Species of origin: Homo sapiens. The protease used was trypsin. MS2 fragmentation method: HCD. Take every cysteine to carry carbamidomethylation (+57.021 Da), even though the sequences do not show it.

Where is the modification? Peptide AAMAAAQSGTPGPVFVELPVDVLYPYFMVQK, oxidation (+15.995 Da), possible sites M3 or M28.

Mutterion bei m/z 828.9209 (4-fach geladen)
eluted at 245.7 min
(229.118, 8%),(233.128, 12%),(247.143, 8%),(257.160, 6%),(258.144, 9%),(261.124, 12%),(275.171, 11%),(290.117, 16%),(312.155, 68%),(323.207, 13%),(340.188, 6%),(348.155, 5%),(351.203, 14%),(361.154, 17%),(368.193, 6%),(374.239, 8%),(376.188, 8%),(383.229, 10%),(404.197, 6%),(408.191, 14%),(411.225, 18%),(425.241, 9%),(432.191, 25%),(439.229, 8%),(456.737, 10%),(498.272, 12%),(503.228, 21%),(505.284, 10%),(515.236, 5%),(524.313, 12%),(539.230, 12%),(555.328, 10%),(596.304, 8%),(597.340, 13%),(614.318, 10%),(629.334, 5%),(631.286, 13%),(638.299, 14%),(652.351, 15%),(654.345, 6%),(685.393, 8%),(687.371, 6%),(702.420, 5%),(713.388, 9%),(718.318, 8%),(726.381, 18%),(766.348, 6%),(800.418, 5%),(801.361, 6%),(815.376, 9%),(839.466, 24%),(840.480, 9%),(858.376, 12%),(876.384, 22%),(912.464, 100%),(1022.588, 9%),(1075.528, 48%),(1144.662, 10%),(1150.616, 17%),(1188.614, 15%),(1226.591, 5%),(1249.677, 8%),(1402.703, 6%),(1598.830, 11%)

M3 bears the modification, and the peptide is AAM[+15.9949]AAAQSGTPGPVFVELPVDVLYPYFMVQK. Localization to M3 is in line with b(5) at 432.191, y(7) at 912.464 and y(8) at 1075.528; localization to M28 is not.

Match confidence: secure, 99%
Peak assignments: 229.118 -> internal VE, 233.128 -> internal YP-CO, 247.143 -> internal VF, 257.160 -> y(2)-H2O, 258.144 -> y(2)-NH3, 261.124 -> internal YP, 275.171 -> y(2), 290.117 -> b(3), 312.155 -> internal PVD, 340.188 -> internal ELP, 351.203 -> internal PGPV, 361.154 -> b(4), 368.193 -> b(5)-CH4SO, 374.239 -> y(3), 376.188 -> internal FVE, 404.197 -> a(5), 408.191 -> internal PYF, 411.225 -> internal PVDV, 425.241 -> internal LPVD, 432.191 -> b(5), 439.229 -> b(6)-CH4SO, 456.737 -> y(7)++, 498.272 -> internal PGPVF, 503.228 -> b(6), 505.284 -> y(4), 539.230 -> internal PYFM, 597.340 -> internal PGPVFV, 631.286 -> b(7), 638.299 -> internal PYFMV, 652.351 -> y(5), 685.393 -> internal PVFVEL, 687.371 -> internal PVDVLY, 718.318 -> b(8), 858.376 -> b(10)-H2O, 876.384 -> b(10), 912.464 -> y(7), 1075.528 -> y(8), 1188.614 -> y(9), 1226.591 -> b(14), 1402.703 -> y(11), 1598.830 -> y(13)